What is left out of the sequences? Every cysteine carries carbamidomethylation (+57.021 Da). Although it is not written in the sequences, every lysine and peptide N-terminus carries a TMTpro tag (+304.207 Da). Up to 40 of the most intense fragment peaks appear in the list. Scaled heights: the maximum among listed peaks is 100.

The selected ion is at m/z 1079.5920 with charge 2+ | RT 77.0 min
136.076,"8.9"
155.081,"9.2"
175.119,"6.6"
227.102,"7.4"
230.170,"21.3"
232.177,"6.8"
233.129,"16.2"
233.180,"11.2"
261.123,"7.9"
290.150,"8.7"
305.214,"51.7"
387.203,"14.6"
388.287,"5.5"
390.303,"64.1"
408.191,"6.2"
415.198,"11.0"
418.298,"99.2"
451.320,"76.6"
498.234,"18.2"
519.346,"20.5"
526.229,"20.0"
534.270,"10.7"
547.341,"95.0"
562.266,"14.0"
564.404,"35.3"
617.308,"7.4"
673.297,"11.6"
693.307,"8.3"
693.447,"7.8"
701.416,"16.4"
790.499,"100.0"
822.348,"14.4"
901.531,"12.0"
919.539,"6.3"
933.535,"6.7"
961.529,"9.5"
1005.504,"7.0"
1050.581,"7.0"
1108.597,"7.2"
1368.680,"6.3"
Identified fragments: y1 = 451.320; y2 = 564.404; y3 = 693.447; y4 = 790.499; y5 = 919.539; y6 = 1050.581; b1 = 418.298; b2 = 547.341; b4 = 701.416; b6 = 961.529; b7 = 1108.597; b9 = 1368.680; y5-H2O = 901.531; a1 = 390.303; a2 = 519.346; a6 = 933.535; PG internal = 155.081; EP internal = 227.102; PY-CO internal = 233.129; PY internal = 261.123; PYF internal = 408.191; PGPY internal = 415.198; PGPYF internal = 562.266; PGPYFM internal = 693.307; imm Y = 136.076; whole tag = 305.214
Proposed peptide: IEPGPYFMEPEIK
Estimated probability: 99%
Formula: C89[13C]14H158N16[15N]4O27S; Calculated monoisotopic mass: 2157.1677 Da; Precursor mass error: +0.8 ppm; Matched intensity: 81%; Cleavages seen: 10 of 12; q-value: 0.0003; Organism: Rattus norvegicus; Precursor neutral mass: 2157.169 Da

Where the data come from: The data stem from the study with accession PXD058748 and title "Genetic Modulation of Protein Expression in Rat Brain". Organism(s): Rattus norvegicus. Recorded for this sample: material: whole brain. Digestion protease: trypsin. Instrument: Orbitrap Fusion; fragmentation: HCD.